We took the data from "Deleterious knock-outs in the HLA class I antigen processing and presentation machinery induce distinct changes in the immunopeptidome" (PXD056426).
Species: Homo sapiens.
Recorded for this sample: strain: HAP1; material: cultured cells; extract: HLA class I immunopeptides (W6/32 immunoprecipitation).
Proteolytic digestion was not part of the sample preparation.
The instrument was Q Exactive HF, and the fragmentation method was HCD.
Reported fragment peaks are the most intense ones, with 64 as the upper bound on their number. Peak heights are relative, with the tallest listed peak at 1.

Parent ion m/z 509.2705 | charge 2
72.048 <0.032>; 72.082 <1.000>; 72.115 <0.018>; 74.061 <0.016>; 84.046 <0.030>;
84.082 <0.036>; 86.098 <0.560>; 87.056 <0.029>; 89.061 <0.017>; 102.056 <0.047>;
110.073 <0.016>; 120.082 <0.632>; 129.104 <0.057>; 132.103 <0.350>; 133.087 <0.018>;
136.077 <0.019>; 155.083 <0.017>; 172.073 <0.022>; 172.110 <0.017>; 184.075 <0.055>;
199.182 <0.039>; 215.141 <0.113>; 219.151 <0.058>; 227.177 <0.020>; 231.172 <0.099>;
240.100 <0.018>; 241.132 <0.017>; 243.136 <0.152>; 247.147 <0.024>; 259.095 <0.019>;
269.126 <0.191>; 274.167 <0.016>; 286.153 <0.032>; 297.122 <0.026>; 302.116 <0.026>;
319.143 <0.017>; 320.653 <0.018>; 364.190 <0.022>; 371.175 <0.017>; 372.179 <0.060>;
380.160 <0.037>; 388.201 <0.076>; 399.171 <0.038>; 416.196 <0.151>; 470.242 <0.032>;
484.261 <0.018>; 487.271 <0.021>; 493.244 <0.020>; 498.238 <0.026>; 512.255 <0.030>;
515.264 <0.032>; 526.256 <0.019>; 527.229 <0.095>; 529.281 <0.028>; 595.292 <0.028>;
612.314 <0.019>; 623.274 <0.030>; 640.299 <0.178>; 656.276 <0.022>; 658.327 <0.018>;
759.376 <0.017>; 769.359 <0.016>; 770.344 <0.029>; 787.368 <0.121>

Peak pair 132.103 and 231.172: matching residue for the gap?
A residue mass of 99.068, that of valine (V), matches the observed gap of 99.069.

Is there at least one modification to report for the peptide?
No.

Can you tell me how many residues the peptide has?
9 residues long.

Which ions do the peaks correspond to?
* 132.10 = y1
* 231.17 = y2
* 243.14 = b2
* 372.18 = b3
* 526.26 = b5
* 640.30 = b6
* 787.37 = b7
* 623.27 = b6-NH3
* 769.36 = b7-H2O
* 770.34 = b7-NH3
* 215.14 = a2
* 759.38 = a7
* 155.08 = internal PG
* 172.07 = internal GN
* 219.15 = internal FV-CO
* 247.15 = internal FV
* 259.10 = internal EE
* 269.13 = internal PGN
* 319.14 = internal GNF
* 416.20 = internal PGNF
* 515.26 = internal PGNFV
* 72.08 = imm(V)
* 84.05 = imm(E-H2O)
* 86.10 = imm(L/I)
* 87.06 = imm(N)
* 102.06 = imm(E)
* 120.08 = imm(F)

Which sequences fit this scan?
LEEPGNFVL
Est. probability: 0.99
Close rivals: none

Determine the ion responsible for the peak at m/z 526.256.
The ion b5 accounts for m/z 526.256: the first 5 residues (LEEPG), charge 1+.

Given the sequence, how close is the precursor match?
Referenced to the computed m/z of 509.2662, the error is +8.4 ppm.